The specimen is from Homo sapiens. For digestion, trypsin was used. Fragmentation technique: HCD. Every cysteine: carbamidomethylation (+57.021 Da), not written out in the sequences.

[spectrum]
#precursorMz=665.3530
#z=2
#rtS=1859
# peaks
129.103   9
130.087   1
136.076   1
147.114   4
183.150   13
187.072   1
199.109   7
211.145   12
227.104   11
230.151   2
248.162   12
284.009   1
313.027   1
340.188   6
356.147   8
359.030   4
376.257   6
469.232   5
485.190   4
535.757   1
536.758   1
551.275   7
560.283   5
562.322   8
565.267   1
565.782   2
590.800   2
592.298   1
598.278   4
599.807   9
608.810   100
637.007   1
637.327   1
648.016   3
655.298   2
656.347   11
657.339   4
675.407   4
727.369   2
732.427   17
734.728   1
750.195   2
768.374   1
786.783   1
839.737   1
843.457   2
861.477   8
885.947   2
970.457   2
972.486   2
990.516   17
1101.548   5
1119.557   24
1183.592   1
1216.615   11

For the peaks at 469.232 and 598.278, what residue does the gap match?
Gap of 129.046 observed, consistent with residue mass 129.043 for glutamate (E).

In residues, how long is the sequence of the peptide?
Residues: 12.

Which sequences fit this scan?
#1 LPEEEGLGEKTK: very strong, 99%

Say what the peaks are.
608.810 is y11²⁺; 1119.557 is y10; 732.427 is y7; 990.516 is y9; 183.150 is a2; 248.162 is y2; 211.145 is b2; 656.347 is p-H2O²⁺; 1216.615 is y11; 227.104 is internal-PE; 599.807 is y11-H2O²⁺; 129.103 is y1-H2O; 562.322 is y5; 861.477 is y8; 356.147 is internal-PEE; 199.109 is internal-PE-CO; 551.275 is y10-H2O²⁺; 376.257 is y3; 340.188 is b3; 469.232 is b4; 560.283 is y10²⁺; 1101.548 is y10-H2O; 598.278 is b5; 147.114 is y1; 485.190 is internal-PEEE; 675.407 is y6; 655.298 is b6; 230.151 is y2-H2O; 843.457 is y8-H2O; 768.374 is b7; 1183.592 is b11; 187.072 is internal-EG; 592.298 is b11²⁺; 130.087 is y1-NH3

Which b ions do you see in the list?
b2, b3, b4, b5, b6, b7 and b11.

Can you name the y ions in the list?
y1, y2, y3, y5, y6, y7, y8, y9, y10 and y11.

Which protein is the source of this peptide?
Snurportin-1 (SNUPN, O95149), residues 212 to 223.